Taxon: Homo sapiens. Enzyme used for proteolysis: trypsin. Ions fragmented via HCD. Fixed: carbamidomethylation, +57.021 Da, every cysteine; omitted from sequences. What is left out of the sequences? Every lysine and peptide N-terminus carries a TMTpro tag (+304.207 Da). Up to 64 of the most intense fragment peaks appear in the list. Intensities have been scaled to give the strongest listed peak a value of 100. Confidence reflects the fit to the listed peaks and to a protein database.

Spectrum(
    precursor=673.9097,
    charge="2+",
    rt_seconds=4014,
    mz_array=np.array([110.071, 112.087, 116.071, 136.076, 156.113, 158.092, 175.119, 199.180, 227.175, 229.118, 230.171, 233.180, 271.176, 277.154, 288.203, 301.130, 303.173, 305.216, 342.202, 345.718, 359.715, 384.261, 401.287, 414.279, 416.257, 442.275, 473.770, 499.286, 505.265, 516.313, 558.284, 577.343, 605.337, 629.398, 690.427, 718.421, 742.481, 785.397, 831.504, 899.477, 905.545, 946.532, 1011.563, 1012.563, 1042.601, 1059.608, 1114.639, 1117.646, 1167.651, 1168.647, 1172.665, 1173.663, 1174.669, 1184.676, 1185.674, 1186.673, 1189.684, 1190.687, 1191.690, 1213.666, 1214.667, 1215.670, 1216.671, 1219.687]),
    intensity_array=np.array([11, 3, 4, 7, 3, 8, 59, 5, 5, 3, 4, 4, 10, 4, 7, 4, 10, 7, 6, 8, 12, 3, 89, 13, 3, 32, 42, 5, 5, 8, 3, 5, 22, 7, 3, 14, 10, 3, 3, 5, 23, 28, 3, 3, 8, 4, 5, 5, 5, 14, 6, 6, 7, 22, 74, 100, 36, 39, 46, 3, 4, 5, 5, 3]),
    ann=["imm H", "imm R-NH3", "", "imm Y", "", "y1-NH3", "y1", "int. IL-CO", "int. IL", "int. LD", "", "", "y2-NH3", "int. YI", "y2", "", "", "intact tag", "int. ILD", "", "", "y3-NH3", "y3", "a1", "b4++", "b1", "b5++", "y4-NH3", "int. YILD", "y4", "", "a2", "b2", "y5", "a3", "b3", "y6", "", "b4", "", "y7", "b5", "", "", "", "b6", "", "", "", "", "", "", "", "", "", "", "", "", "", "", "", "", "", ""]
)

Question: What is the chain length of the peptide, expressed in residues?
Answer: Its length is 8 residues.

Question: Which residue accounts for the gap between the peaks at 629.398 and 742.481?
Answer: The spacing of 113.083 matches leucine or isoleucine (L/I), whose residue mass is 113.084.

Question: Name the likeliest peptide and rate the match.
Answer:
* HYILDLLR [99%]